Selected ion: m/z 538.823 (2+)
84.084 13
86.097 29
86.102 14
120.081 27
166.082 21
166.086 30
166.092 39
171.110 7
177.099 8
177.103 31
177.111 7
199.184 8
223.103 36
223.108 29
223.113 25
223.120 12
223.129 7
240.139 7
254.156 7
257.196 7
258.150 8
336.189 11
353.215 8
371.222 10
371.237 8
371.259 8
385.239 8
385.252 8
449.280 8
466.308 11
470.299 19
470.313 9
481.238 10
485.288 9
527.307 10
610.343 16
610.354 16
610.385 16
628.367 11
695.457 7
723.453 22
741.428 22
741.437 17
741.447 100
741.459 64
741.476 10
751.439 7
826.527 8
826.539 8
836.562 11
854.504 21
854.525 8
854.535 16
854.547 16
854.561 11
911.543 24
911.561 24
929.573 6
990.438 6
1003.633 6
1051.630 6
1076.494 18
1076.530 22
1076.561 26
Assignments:
166.086,y1
223.108,y2
336.189,y3
449.280,y4
258.150,b2
371.222,b3
470.299,b4
628.367,b6
741.447,b7
854.535,b8
911.561,b9
240.139,b2-H2O
353.215,b3-H2O
610.354,b6-H2O
723.453,b7-H2O
826.539,a8
86.097,imm. L/I
120.081,imm. F
Putative peptide: KEIVGTLLGF (confidence 98%)
Chemical formula: C51H85N11O14 | Share of listed intensity explained: 36% | Bond coverage: 7 of 9 | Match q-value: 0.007 | From protein: U6 snRNA-associated Sm-like protein LSm5 (LSM5, Q9Y4Y9) | Location: 34-43 | Protein's organism: Homo sapiens | Measured neutral mass: 1075.631 Da | Residues the ladder does not order: K1-E2, G5-T6

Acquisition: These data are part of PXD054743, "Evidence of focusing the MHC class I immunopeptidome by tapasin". Material from Homo sapiens was analysed. A protease was not used on the sample before the peptides were measured. The instrument in this experiment was TripleTOF 5600.